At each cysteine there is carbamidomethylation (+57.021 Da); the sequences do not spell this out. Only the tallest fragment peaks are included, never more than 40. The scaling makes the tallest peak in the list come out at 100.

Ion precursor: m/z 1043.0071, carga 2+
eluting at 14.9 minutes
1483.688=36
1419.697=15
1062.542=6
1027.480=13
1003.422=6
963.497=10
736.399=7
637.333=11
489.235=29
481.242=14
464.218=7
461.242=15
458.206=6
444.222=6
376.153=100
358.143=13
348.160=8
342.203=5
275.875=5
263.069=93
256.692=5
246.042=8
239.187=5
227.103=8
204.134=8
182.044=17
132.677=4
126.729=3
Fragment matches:
b3	376.15
b2	263.07
y14	1483.69
b4	489.24
y14-CH4SO	1419.70
a4	461.24
y4	481.24
y10	1027.48
b3-H2O	358.14
y6	637.33
internal PE	227.10
a3	348.16
y2	204.13
y4-NH3	464.22
y7	736.40
Rank 1: DM[+15.9949]IILPEMVGSM[+15.9949]VGVYNGK 95%
Chemical formula: C90H149N21O29S3
Theoretical neutral mass: 2083.9992 Da
Mass error: +0.2 ppm
Explained intensity: 81%
Backbone bonds with an ion: 9 of 18

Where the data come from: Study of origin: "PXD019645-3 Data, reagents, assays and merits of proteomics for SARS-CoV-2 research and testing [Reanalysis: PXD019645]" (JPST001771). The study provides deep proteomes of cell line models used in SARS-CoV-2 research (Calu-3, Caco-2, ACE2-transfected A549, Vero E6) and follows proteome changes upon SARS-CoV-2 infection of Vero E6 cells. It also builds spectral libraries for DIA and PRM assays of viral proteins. Recorded for this sample: material: cells. Peptides were generated by digestion with trypsin. Acquisition instrument: Orbitrap Fusion Lumos.